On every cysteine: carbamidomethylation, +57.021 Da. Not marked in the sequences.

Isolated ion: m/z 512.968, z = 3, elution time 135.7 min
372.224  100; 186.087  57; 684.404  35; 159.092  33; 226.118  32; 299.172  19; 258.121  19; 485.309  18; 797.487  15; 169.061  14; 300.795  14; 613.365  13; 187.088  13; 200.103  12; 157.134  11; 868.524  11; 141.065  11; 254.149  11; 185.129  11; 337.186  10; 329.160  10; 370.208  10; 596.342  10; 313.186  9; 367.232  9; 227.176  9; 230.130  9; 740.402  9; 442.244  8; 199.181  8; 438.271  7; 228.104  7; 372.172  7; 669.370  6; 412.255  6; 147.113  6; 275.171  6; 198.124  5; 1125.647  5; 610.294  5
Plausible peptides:
* ANIIAWALAQIPQK, confident, 99%
Elemental formula: C72H117N19O18; Theoretical neutral mass: 1535.8824 Da; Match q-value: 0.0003; Observed mass: 1535.882 Da
Fragment ions:
m/z 372.22: y3
m/z 186.09: b2
m/z 684.40: y6
m/z 159.09: Imm-W
m/z 226.12: internal-PQ
m/z 299.17: b3
m/z 258.12: internal-AW
m/z 485.31: y4
m/z 797.49: y7
m/z 169.06: b2-NH3
m/z 613.37: y5
m/z 200.10: internal-AQ
m/z 157.13: internal-IA-CO
m/z 868.52: y8
m/z 185.13: internal-IA
m/z 329.16: internal-AWA
m/z 596.34: y5-NH3
m/z 313.19: internal-LAQ
m/z 227.18: internal-II
m/z 230.13: internal-AW-CO
m/z 740.40: b7
m/z 442.24: internal-IAWA
m/z 199.18: internal-II-CO
m/z 669.37: b6
m/z 412.26: b4
m/z 147.11: y1
m/z 275.17: y2
m/z 198.12: internal-PQ-CO
m/z 1125.65: y10

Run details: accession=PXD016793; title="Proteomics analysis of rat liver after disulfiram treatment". Source species: Rattus norvegicus. Recorded for this sample: strain: Sprague-Dawley; material: liver; treatment: disulfiram; dose: 100 mg/kg body weight; medium: standard diet; time: 12 weeks. Proteolysis: trypsin. Mass spectrometer: Q Exactive. Fragmentation method: HCD.